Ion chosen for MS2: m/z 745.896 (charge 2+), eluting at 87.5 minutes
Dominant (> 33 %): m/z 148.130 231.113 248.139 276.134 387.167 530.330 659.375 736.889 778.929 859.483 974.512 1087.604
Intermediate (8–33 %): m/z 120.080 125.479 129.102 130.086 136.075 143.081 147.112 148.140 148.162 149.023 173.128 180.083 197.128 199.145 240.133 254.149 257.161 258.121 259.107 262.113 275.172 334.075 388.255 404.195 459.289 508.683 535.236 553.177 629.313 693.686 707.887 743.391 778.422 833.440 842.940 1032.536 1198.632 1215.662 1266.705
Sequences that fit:
* QFQLDSLEAALQK - 99%
PTMs: none
Calculated monoisotopic mass: 1489.7777 Da
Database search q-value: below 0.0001
Source protein: Centromere protein F (CENPF, P49454)
Protein positions: 38-50
Taxon: Homo sapiens
Measured neutral mass: 1489.777 Da
Annotation: [(120.08, "Imm-F"), (129.10, "y1-H2O"), (130.09, "y1-NH3"), (143.08, "internal AA"), (147.11, "y1"), (248.14, "a2"), (257.16, "y2-H2O"), (258.12, "b2-H2O"), (259.11, "b2-NH3"), (275.17, "y2"), (276.13, "b2"), (387.17, "b3-NH3"), (388.26, "y3"), (404.20, "b3"), (459.29, "y4"), (530.33, "y5"), (659.38, "y6"), (736.89, "precursor-H2O^2"), (859.48, "y8"), (974.51, "y9"), (1087.60, "y10"), (1198.63, "b11-H2O"), (1215.66, "y11")]

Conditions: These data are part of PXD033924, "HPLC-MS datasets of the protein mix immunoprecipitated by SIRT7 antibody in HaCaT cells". The sample derives from Homo sapiens. Experimental condition: strain: HaCaT; material: keratinocyte cell lysate; medium: DMEM with 10% fetal bovine serum. The enzyme used for digestion was trypsin. The mass spectrometer used was Orbitrap Fusion, with HCD as the fragmentation method.